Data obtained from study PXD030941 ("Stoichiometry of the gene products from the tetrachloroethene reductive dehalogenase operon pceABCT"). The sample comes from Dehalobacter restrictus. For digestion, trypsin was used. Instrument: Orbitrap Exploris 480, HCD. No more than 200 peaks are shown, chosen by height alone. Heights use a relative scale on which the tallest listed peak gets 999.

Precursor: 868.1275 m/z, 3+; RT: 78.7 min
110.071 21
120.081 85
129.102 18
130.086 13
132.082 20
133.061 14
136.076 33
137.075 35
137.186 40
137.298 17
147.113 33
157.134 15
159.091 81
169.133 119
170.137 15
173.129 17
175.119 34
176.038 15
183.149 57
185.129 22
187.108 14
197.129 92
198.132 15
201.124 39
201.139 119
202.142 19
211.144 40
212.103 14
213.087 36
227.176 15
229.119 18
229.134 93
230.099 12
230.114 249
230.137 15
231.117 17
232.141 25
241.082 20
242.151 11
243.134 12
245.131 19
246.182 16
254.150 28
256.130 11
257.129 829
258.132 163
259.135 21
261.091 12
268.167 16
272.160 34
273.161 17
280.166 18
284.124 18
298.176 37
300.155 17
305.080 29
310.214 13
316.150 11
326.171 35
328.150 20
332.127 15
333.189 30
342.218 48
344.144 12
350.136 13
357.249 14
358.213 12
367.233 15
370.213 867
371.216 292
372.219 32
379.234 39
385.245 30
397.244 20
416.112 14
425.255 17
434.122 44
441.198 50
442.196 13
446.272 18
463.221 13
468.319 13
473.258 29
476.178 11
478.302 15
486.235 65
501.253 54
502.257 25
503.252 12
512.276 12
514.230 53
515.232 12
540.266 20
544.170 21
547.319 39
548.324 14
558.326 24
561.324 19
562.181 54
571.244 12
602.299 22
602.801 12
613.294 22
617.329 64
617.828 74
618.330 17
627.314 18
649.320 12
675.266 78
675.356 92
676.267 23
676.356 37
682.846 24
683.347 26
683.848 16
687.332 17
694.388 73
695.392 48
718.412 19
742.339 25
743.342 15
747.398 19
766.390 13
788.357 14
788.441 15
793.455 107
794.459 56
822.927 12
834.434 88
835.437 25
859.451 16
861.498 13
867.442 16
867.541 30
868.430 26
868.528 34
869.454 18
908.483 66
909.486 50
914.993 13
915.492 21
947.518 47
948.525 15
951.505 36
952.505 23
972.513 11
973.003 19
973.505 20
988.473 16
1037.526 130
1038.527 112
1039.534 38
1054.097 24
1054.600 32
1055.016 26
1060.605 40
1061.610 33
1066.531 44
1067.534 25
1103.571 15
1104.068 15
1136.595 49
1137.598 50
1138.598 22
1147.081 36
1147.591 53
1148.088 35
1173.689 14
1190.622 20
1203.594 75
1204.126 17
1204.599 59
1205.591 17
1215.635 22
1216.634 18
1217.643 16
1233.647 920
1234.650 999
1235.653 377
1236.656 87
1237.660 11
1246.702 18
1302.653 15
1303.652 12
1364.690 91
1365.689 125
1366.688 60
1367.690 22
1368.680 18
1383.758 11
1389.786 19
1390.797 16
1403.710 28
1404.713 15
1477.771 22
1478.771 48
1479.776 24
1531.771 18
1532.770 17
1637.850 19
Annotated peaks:
y1 +R: 175.119
y5: 675.356
y6 +L: 788.441
y7 +Y: 951.505
y8 +D: 1066.531
y9 +H: 1203.594
y9 2+: 602.299
y10 +V: 1302.653
y11 +T: 1403.710
y12 +Q: 1531.771
y12 2+: 766.390
y13 2+ +I: 822.927
y15 2+ +AL: 914.993
y16 2+ +D: 972.513
y18 2+ +VY: 1103.571
y19 2+ +S: 1147.081
b2 +VP: 197.129
b3 +L: 310.214
b4 +S: 397.244
b4-H2O: 379.234
b5-H2O: 478.302
a2: 169.133
imm H: 110.071
imm F: 120.081
imm Y: 136.076
a2 13C: 170.137
b2 13C: 198.132
y9 2+ 13C: 602.801
y5 13C: 676.356
y15 2+ 13C: 915.492
y7 13C: 952.505
y8 13C: 1067.534
y18 2+ 13C: 1104.068
y19 2+ 13C: 1147.591
y19 2+ 13C2: 1148.088
y9 13C: 1204.599
y10 13C: 1303.652
y11 13C: 1404.713
y12 13C: 1532.770
Peptide matches:
1) VPLSVYDALIQTVHDYLPQFQR - 90%
Elemental formula: C121H184N30O34 | Precursor error: +0.6 ppm | Explained intensity: 12% | Bonds covered: 15 of 21 | From protein: Oligopeptidase F (pepF, A0A857DHE3) | Position in protein: 264-285 | Residues the ladder does not order: V1-P2, V5-Y6, A8-L9, P18-Q21